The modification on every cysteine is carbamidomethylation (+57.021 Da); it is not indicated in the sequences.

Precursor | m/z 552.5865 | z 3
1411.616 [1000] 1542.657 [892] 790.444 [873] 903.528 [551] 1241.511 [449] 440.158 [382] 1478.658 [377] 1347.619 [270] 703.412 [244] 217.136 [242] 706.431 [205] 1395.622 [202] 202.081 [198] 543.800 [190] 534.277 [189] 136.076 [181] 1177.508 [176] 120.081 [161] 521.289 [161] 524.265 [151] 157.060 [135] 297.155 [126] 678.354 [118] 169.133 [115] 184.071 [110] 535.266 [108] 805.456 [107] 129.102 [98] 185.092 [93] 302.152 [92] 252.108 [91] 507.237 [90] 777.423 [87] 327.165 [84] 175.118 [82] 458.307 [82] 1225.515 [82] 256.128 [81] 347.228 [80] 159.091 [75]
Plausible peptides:
1) IMGIPEDEQM[Oxidation]GLLR plus a calcium ion in place of two protons (+37.947 Da), site not determined (prob. 40%)
Measured neutral mass: 1654.738 Da
Assigned peaks: 175.118 y1; 217.136 a2; 302.152 b3; 458.307 y4; 1177.508 y10-64; 1241.511 y10; 1347.619 y12-64; 1411.616 y12; 1478.658 y13-64; 1542.657 y13

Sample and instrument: The material is from Mus musculus. Sample details: material: CD4+ effector T cells; extract: Strep-Tactin affinity purification of PD-1 complexes. Digest: trypsin. Spectra from Orbitrap Fusion Lumos. Fragment peaks have been charge-reduced to 1+ wherever their charge could be determined.